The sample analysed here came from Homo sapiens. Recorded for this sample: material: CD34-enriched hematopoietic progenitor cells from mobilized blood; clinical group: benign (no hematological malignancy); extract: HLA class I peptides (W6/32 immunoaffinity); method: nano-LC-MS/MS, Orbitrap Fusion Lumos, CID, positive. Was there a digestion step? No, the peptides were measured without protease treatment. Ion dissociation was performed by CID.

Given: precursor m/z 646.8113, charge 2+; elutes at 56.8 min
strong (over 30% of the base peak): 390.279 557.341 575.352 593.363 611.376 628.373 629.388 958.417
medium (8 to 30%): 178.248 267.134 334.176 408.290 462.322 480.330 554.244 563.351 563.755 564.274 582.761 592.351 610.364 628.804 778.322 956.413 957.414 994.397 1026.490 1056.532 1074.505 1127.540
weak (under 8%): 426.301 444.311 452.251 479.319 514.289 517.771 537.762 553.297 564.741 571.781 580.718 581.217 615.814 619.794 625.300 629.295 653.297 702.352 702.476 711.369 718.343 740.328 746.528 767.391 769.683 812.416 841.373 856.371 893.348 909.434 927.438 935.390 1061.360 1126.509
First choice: AFFDTASTGKTF
Match probability: 0.90
Mods: none; Chemical formula: C60H85N13O19; Monoisotopic mass: 1291.6085 Da; Error: -0.3 ppm; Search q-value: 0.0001; Protein match: Fibrinogen alpha chain (FGA, P02671); Position in protein: 518-529; Taxon: Homo sapiens; Stretches of unproven order: A1-F2, G9-K10
What each peak is: 267.134 [y2+] | 452.251 [y4+] | 537.762 [y10++] | 553.297 [y5+] | 564.274 [b11++] | 625.300 [a6+] | 653.297 [b6+] | 711.369 [y7+] | 740.328 [b7+] | 812.416 [y8+] | 841.373 [b8+] | 909.434 [y9-H2O+] | 927.438 [y9+] | 1026.490 [b10+] | 1074.505 [y10+] | 1127.540 [b11+]